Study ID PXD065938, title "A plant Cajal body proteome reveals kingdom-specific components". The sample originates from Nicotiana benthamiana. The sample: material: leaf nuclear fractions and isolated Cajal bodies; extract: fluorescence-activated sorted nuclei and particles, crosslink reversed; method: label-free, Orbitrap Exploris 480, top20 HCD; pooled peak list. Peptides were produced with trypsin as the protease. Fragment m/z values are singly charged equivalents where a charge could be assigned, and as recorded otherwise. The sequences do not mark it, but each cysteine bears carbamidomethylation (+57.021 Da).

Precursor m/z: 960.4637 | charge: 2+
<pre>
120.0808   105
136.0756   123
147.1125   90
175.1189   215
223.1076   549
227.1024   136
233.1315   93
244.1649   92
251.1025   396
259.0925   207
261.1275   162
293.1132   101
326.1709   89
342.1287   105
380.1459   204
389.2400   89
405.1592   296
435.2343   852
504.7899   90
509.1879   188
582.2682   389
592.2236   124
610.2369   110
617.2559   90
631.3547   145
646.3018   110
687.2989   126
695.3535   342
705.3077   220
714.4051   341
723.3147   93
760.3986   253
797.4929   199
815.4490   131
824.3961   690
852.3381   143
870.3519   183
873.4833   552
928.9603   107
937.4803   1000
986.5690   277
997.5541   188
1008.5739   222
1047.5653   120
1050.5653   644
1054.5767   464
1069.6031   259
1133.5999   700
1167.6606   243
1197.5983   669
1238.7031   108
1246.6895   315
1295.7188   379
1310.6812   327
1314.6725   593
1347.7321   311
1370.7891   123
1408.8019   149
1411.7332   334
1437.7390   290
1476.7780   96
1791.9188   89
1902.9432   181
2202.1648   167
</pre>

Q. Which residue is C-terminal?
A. Arginine, written R.

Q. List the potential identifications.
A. SYEETLM[Oxidation]ILELM[Oxidation]PYR - 99%

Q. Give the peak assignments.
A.
  136.08 imm(Y)
  175.12 y1
  223.11 a2
  233.13 LM[Oxidation]-CO internal
  251.10 b2
  259.09 EE internal
  261.13 LM[Oxidation] internal
  293.11 YE internal
  380.15 b3
  435.23 y3
  509.19 b4
  582.27 y4
  592.22 b5-H2O
  610.24 b5
  631.35 y5-CH4SO
  695.35 y5
  705.31 b6-H2O
  723.31 b6
  760.40 y6-CH4SO
  824.40 y6
  852.34 b7-H2O
  870.35 b7
  873.48 y7-CH4SO
  937.48 y7
  986.57 y8-CH4SO
  1050.57 y8
  1133.60 y9-CH4SO
  1197.60 y9
  1246.69 y10-CH4SO
  1310.68 y10
  1347.73 y11-CH4SO
  1411.73 y11
  1476.78 y12-CH4SO